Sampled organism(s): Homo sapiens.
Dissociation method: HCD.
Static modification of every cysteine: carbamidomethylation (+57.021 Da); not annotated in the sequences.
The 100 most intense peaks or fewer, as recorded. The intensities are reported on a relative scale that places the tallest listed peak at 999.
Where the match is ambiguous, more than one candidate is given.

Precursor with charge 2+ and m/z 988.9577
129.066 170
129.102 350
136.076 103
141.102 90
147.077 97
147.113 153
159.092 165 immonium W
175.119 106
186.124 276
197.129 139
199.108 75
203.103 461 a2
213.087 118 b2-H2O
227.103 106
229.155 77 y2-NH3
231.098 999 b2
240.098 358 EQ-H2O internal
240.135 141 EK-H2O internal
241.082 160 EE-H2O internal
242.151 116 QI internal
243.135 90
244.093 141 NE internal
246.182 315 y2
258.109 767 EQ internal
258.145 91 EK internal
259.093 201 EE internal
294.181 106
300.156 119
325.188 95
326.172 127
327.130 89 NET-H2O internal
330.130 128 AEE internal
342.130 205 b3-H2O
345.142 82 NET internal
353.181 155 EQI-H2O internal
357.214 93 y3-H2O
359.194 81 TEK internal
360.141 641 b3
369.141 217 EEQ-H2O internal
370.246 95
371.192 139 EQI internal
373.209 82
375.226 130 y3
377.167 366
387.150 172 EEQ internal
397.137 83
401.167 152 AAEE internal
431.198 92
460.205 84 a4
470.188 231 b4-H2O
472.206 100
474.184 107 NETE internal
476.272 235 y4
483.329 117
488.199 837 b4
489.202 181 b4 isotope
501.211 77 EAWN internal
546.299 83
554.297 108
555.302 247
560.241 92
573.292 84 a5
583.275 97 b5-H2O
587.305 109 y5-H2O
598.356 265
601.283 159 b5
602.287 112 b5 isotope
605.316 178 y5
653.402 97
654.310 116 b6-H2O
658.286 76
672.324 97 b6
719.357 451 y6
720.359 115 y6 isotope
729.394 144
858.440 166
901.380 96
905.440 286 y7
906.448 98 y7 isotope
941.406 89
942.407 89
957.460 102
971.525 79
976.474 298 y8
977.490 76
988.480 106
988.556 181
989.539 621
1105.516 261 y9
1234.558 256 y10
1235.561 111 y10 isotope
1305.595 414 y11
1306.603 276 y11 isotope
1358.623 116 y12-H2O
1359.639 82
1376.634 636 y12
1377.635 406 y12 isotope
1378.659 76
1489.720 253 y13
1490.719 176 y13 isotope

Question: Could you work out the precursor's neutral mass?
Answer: Neutral mass = 2 × (m/z − 1.00728) = 1975.901 Da.

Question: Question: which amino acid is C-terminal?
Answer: V (valine).

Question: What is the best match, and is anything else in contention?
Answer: TEEQIAAEEAWNETEKV (99%)

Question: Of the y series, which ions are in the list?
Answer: y2, y3, y4, y5, y6, y7, y8, y9, y10, y11, y12 and y13.